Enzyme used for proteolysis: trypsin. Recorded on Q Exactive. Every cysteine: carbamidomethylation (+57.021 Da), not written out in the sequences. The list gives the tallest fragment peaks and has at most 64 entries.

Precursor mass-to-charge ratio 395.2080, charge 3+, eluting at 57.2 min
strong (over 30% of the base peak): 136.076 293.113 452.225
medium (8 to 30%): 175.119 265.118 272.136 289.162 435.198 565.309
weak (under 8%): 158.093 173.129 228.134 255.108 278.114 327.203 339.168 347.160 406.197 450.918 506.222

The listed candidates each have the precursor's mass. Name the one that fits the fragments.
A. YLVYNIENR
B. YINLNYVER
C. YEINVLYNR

The answer is C. The number of matched b and y ions is 2 for A, 1 for B and 6 for C.

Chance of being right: 99%
Peak identities: 136.076 [imm Y], 158.093 [y1-NH3], 175.119 [y1], 228.134 [int IN], 265.118 [a2], 272.136 [y2-NH3], 278.114 [int YN], 289.162 [y2], 293.113 [b2], 327.203 [int INV], 406.197 [b3], 435.198 [y3-NH3], 452.225 [y3], 565.309 [y4]